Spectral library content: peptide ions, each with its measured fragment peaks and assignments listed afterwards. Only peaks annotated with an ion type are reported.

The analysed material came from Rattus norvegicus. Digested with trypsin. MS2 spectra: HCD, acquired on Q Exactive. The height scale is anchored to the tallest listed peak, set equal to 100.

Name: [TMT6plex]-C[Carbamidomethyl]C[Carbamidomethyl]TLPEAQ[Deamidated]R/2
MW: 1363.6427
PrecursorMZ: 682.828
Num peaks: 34
102.055 3 immonium E
112.087 9 immonium R-NH3
158.092 13 y1-NH3+
173.092 2 int. EA-CO
175.119 100 y1+
199.108 8 int. PE-CO
201.087 6 int. EA
227.102 30 int. PE
230.170 60 cleaved tag
287.135 6 y2-NH3+
298.140 19 int. PEA
304.161 3 y2+
358.172 12 y3-NH3+
362.205 21 a1+
375.198 46 y3+
390.201 24 b1+
427.182 9 int. PEAQ[Deamidated]
522.236 9 a2+
550.232 19 b2+
584.266 25 y5-NH3+
601.293 27 y5+
623.284 14 a3+
633.267 9 b3-H2O+
651.277 52 b3+
673.821 3 parent-H2O++
714.376 8 y6+
736.367 23 a4+
746.349 6 b4-H2O+
764.362 80 b4+
815.424 11 y7+
962.459 7 a6+
975.457 24 y8+
990.458 28 b6+
1061.494 11 b7+
Conf.: very high, 99%

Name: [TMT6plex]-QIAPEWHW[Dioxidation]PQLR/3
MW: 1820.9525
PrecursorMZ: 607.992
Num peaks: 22
101.071 4 immonium Q
110.072 100 immonium H
158.093 3 y1-NH3+
159.092 58 immonium W
175.119 27 y1+
226.119 5 int. PQ
230.170 43 cleaved tag
330.235 5 a1+
356.135 6 int. HW[Dioxidation]
358.229 36 b1+
471.313 33 b2+
496.282 5 y4-NH3+
513.314 66 y4+
542.350 51 b3+
655.326 4 b8++
714.356 31 y5-NH3+
731.384 18 y5+
740.447 5 a5+
768.445 34 b5+
868.439 13 y6+
954.520 11 b6+
1054.518 12 y7+
Conf.: high, 90%

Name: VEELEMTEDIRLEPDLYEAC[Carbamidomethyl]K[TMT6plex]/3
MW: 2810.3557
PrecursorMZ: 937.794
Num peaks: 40
102.055 16 immonium E
136.076 14 immonium Y
201.123 64 a2+
213.087 23 int. PD
215.139 16 int. EL-CO
225.123 9 int. EL-H2O
229.118 100 b2+
230.170 35 cleaved tag
231.097 6 int. TE
241.082 8 int. EE-H2O
243.134 23 int. EL
259.092 23 int. EE
326.171 15 int. PDL
340.150 4 b3-H2O+
346.124 4 int. TED
354.166 13 int. EEL-H2O
358.161 45 b3+
372.176 15 int. EEL
376.276 33 y1+
471.245 8 b4+
501.219 5 int. EELE
512.319 8 int. IRLE
536.306 39 y2+
607.343 48 y3+
718.376 4 y4-H2O+
736.386 31 y4+
811.923 4 y11++
812.426 7 y11++ M+1
868.466 39 y12++
868.967 61 y12++ M+1
899.449 16 y5+
925.977 4 y13++
1012.532 18 y6+
1041.025 10 y15++
1106.545 11 y16++
1162.563 9 y17-NH3++
1171.065 7 y17++
1224.613 21 y8+
1225.616 23 y8+ M+1
1466.735 4 y10+
Conf.: very high, 99%

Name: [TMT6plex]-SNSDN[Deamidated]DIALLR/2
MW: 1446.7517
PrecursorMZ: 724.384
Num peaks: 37
112.087 4 immonium R-NH3
158.092 21 y1-NH3+
175.119 90 y1+
185.128 13 int. IA
199.180 6 int. LL-CO
203.066 4 int. SD
227.175 6 int. LL
230.170 79 cleaved tag
271.176 23 y2-NH3+
288.202 15 y2+
289.207 15 a1+
298.212 4 int. IAL
300.156 6 int. DIA
317.202 26 b1+
384.260 10 y3-NH3+
401.287 4 y3+
431.243 18 b2+
472.324 5 y4+
490.281 5 a3+
518.276 10 b3+
585.408 96 y5+
633.302 57 b4+
700.433 85 y6+
715.375 12 parent-H2O++
715.868 6 parent-NH3++
748.330 50 b5+
797.449 6 y7-H2O+
815.460 48 y7+
845.340 4 b6-H2O+
863.357 100 b6+
930.479 4 y8+
976.436 16 b7+
1017.516 4 y9+
1047.479 46 b8+
1131.552 10 y10+
1160.558 24 b9+
1273.633 6 b10+
Conf.: very high, 99%

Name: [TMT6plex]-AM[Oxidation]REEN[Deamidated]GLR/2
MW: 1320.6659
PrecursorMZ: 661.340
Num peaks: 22
112.087 4 immonium R-NH3
158.092 7 y1-NH3+
175.119 33 y1+
230.170 12 cleaved tag
271.176 3 y2-NH3+
273.212 5 a1+
301.207 6 b1+
328.197 5 y3-NH3+
345.224 85 y3+
384.243 3 b2-CH4SO+
442.240 7 y4-H2O+
443.224 6 y4-NH3+
460.251 21 y4+
540.345 4 b3-CH4SO+
589.293 6 y5+
629.340 100 parent-CH4SO++
652.826 4 parent-NH3++
669.387 4 b4-CH4SO+
718.337 4 y6+
798.430 13 b5-CH4SO+
913.456 53 b6-CH4SO+
977.455 4 b6+
Conf.: very high, 99%